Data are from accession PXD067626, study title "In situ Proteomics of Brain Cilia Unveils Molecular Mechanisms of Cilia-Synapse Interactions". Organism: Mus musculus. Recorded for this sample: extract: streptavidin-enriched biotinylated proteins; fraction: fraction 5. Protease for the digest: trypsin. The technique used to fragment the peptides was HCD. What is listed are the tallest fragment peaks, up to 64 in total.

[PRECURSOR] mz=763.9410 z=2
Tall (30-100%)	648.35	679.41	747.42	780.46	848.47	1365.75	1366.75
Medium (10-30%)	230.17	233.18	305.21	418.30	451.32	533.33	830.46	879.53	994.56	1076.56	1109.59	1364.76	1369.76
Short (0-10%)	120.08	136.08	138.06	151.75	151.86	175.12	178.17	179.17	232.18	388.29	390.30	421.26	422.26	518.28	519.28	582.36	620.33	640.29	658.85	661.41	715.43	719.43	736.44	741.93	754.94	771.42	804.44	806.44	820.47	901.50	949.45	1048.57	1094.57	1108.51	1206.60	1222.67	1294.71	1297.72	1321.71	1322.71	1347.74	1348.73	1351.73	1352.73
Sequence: (tmtpro)-IDDVTPMK(tmtpro) - 0.99
Mods: a TMTpro tag on the N-terminus and a TMTpro tag on K8; Chemical formula: C55[13C]14H117N11[15N]4O20S; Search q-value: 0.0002; From protein: Kinase suppressor of Ras 1 (Ksr1, Q61097); Residues: 306-313; Species: Mus musculus; Stretches of unproven order: none
Interpreted peaks: 679.41 = y3 | 648.35 = b3 | 848.47 = b5 | 780.46 = y4 | 747.42 = b4 | 451.32 = y1 | 418.30 = b1 | 879.53 = y5 | 533.33 = b2 | 1109.59 = y7 | 994.56 = y6 | 830.46 = b5-H2O | 305.21 = intact tag | 1076.56 = b7 | 390.30 = a1 | 754.94 = precursor-H2O^2 | 582.36 = y2 | 820.47 = a5 | 719.43 = a4 | 1048.57 = a7 | 661.41 = y3-H2O